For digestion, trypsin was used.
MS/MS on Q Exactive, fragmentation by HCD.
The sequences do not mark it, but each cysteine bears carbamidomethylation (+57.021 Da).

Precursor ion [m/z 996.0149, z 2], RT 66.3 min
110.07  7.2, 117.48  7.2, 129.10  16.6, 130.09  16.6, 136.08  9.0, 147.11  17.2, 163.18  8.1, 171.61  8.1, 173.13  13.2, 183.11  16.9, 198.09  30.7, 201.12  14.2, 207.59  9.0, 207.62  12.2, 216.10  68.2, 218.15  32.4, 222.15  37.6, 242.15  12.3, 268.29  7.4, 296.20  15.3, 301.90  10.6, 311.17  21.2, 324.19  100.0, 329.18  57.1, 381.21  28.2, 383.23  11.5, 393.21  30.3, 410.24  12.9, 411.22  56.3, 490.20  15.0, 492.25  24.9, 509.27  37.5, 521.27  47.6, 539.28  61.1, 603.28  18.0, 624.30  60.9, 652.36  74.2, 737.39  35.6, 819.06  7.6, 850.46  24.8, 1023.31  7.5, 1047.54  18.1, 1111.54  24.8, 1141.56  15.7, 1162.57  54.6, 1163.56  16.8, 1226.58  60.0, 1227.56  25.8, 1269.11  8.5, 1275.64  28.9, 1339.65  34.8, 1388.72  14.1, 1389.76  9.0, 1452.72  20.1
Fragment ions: y1 at 147.11 | y2 at 218.15 | y3 at 381.21 | y4 at 509.27 | y5 at 624.30 | y6 at 737.39 | y7 at 850.46 | y9 at 1111.54 | y10 at 1226.58 | y11 at 1339.65 | y12 at 1452.72 | b3 at 324.19 | b4 at 411.22 | b5 at 539.28 | b6 at 652.36 | b10 at 1141.56 | y1-H2O at 129.10 | y1-NH3 at 130.09 | y2-NH3 at 201.12 | y4-NH3 at 492.25 | y9-CH4SO at 1047.54 | y10-CH4SO at 1162.57 | b4-H2O at 393.21 | b5-H2O at 521.27 | a2 at 183.11 | a3 at 296.20 | a4 at 383.23 | SQ-H2O internal at 198.09 | SQ internal at 216.10 | QL internal at 242.15 | LSQ-H2O internal at 311.17 | LSQ internal at 329.18 | IDNM(ox) internal at 490.20 | immonium Y at 136.08
Peptide matches:
1. (pyro)-QVLSQLIDNM(ox)LLDQYAK - very strong
Modifications: cyclisation to pyroglutamate on the N-terminus and oxidation on M10
Theoretical neutral mass: 1990.0081 Da
Error: +3.6 ppm
Bond coverage: 13 of 16
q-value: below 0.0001